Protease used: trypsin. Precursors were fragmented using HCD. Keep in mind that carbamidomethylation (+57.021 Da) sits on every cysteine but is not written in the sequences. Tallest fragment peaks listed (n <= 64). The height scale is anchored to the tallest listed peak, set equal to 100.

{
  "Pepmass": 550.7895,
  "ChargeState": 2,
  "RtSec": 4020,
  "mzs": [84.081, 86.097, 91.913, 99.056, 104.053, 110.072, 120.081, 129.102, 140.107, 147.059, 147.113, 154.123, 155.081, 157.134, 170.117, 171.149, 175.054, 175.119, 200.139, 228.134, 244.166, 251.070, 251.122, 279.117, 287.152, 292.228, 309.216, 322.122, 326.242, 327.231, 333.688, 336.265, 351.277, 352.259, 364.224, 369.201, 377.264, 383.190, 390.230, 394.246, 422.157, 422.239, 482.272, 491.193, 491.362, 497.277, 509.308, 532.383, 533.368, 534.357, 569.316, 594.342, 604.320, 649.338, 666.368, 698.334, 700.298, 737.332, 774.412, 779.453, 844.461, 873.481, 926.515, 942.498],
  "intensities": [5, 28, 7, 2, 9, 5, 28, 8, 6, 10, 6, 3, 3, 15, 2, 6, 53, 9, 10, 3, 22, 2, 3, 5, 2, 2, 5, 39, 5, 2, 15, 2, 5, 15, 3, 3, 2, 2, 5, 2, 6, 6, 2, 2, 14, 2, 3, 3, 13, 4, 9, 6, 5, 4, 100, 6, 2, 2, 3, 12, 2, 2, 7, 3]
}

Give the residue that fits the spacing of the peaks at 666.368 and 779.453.
Gap 113.085: leucine or isoleucine (L/I), residue mass 113.084.

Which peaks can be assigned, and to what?
175.12 [y1 +R], 369.20 [y3 +GH], 569.32 [y5 +SL], 666.37 [y6 +P], 333.69 [y6²⁺], 779.45 [y7 +L], 390.23 [y7²⁺], 926.52 [y8 +F], 175.05 [b1 +[+43.0058]-M], 322.12 [b2 +F], 649.34 [y6-NH3], 147.06 [a1], 86.10 [immonium L/I], 104.05 [immonium M], 110.07 [immonium H], 120.08 [immonium F]

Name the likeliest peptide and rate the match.
[+43.0058]-MFLPSLGHR (secure)

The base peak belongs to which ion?
At m/z 666.368 the ion is y6, which denotes the last 6 residues (PSLGHR), charge 1+.

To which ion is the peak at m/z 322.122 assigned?
mz=322.122; ion=b2; description=the first 2 residues (MF), charge 1+